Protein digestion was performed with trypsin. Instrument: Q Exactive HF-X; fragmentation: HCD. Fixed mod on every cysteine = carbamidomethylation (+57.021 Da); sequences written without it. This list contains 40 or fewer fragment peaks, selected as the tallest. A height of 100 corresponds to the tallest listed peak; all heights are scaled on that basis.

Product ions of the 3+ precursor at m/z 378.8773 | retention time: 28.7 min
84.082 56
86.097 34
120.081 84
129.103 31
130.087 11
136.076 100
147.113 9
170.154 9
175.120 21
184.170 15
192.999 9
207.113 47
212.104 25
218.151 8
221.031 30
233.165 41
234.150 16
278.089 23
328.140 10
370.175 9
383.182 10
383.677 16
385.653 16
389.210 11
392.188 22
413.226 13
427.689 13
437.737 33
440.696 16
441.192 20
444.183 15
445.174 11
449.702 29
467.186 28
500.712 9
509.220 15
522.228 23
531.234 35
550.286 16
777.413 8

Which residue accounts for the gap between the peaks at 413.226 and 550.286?
Subtraction gives 137.060, which matches the residue mass of histidine (H) (137.059).

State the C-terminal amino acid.
R = arginine.

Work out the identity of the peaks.
imm(L/I) 86.097
imm(F) 120.081
y1 175.120
a2 233.165
y6^2 389.210
y3 413.226
y7^2 437.737
y4 550.286
y6 777.413

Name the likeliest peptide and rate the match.
FLPNLHTHR (0.99)